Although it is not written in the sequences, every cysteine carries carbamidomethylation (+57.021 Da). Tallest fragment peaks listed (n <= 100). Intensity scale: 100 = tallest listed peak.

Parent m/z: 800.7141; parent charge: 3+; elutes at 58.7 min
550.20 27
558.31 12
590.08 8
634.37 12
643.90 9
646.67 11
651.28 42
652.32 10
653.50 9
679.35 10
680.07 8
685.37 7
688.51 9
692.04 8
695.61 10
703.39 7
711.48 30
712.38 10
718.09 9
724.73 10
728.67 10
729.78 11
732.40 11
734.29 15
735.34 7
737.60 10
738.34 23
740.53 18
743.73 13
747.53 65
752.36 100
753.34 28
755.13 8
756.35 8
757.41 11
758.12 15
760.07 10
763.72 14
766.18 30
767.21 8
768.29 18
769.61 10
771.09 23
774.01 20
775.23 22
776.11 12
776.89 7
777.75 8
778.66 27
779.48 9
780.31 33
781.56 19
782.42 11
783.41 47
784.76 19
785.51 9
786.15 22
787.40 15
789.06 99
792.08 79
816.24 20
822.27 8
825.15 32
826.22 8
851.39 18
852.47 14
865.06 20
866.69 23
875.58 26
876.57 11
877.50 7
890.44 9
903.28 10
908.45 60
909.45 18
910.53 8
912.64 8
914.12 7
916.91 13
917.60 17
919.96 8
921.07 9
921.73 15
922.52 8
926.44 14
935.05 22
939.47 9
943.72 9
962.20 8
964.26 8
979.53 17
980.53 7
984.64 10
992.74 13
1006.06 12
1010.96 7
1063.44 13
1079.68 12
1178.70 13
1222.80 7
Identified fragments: 550.20: y4; 651.28: y5; 752.36: y6; 851.39: y7; 908.45: y8; 979.53: y9; 740.53: y14(2+); 558.31: b5; 822.27: b7; 1178.70: b11; 590.08: b11(2+); 711.48: b13(2+); 825.15: b16(2+); 875.58: b17(2+); 703.39: b6-H2O; 1006.06: b19(2+) or y18-H2O(2+); 652.32: y5 iso1; 753.34: y6 iso1; 909.45: y8 iso1
Putative peptide: KDAGWYTVSAVNEAGVTTCNTR
Assignment confidence: very strong, 99%
Could also be: none found
Precursor error: +1.2 ppm | Intensity explained: 28% | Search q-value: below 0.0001 | Protein: Myotilin (Myot, Q9JIF9) | Taxon: Mus musculus | Precursor neutral mass: 2399.120 Da | Order not shown by the fragments: K1-W5, Y6-T7, S9-V11, N12-E13, C19-R22

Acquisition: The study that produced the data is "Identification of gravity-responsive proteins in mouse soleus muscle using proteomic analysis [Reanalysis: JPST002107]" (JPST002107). Species sampled: Mus musculus. Recorded for this sample: strain: C57BL/6J; material: soleus muscle; treatment: hypergravity. Digestion of the proteins employed trypsin. MS instrument: LTQ Orbitrap Elite. MS2 resolution: low (0.5 m/z tolerance).